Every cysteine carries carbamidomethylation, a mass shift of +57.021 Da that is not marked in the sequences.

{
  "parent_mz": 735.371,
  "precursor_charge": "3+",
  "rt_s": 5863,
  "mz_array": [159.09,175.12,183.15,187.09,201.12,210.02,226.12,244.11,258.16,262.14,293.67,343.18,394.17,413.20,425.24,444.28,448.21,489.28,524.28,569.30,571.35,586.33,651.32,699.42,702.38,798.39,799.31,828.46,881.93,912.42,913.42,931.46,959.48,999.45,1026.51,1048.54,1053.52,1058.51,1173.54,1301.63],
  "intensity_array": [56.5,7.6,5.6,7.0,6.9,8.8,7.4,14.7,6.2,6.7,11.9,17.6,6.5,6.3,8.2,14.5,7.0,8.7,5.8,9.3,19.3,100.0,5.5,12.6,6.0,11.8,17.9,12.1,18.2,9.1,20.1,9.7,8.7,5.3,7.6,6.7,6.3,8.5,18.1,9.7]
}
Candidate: VGWVSGFGLKDDDEIPSNLR - confident
Backbone bonds with an ion: 10 of 19
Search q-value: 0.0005
Species: Salmo salar
Neutral mass: 2203.091 Da
Order not shown by the fragments: V1-W3, S5-L9, S17-L19
Fragment ions: 159.09: imm. W; 175.12: y(1)+; 244.11: internal GW; 293.67: y(5)++; 343.18: b(3)+; 489.28: y(4)+; 569.30: y(5)-NH3+; 586.33: y(5)+; 651.32: y(11)++; 699.42: y(6)+; 828.46: y(7)+; 881.93: y(16)++; 931.46: y(17)++; 1058.51: y(9)+; 1173.54: y(10)+; 1301.63: y(11)+

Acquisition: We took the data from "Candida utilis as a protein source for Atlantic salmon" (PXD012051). The analysed material came from Salmo salar. Sample details: material: blood plasma. The protease here was trypsin. Instrument for these spectra: Q Exactive.